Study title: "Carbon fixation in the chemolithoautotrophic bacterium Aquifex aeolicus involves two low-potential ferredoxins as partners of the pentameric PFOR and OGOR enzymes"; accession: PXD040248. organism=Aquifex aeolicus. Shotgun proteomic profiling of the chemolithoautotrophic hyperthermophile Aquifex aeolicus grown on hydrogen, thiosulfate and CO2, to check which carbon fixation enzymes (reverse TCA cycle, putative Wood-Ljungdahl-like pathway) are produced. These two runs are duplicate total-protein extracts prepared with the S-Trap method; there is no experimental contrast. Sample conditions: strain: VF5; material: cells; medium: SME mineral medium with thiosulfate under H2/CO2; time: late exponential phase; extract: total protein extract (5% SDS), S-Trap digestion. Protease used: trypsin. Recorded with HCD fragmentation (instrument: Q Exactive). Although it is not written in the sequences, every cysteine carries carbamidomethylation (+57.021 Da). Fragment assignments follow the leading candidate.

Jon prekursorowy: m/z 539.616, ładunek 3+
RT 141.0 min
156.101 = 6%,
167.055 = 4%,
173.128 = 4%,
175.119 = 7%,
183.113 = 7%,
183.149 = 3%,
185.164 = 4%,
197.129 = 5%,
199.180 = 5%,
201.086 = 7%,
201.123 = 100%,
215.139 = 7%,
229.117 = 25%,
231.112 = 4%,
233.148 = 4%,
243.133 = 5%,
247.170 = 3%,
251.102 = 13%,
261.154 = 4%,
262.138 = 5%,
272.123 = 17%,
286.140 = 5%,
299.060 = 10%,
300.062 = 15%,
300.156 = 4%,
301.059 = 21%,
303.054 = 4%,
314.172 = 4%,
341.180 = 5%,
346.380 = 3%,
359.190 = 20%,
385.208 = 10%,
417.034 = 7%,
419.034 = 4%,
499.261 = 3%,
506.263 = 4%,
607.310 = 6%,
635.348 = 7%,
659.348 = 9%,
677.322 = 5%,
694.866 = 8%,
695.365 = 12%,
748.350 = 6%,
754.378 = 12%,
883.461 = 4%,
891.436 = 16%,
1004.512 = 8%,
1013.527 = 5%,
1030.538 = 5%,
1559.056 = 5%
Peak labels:
y(2) +DK	262.138
y(3) +P	359.190
y(4) +F	506.263
y(5) +T	607.310
y(6) +F	754.378
y(7) +H	891.436
y(8) +L	1004.512
y(11)++ +AEL	659.348
y(12)++ +A	694.866
b(2) +DI	229.117
b(3) +A	300.156
y(3)-H2O	341.180
a(2)	201.123
AE internal	201.086
EL-CO internal	215.139
EL internal	243.133
AAE internal	272.123
AEL internal	314.172
IAAE internal	385.208
y(12)++ isotope	695.365
Suggested sequence: DIAAELLHFTFPDK
Confidence in the match: 0.99
Mods: none
Molecular formula: C76H113N17O22
Bonds covered: 9 of 13
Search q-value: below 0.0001
Protein match: Uncharacterized protein (aq_397, O66716)
Protein positions: 140-153
Taxon: Aquifex aeolicus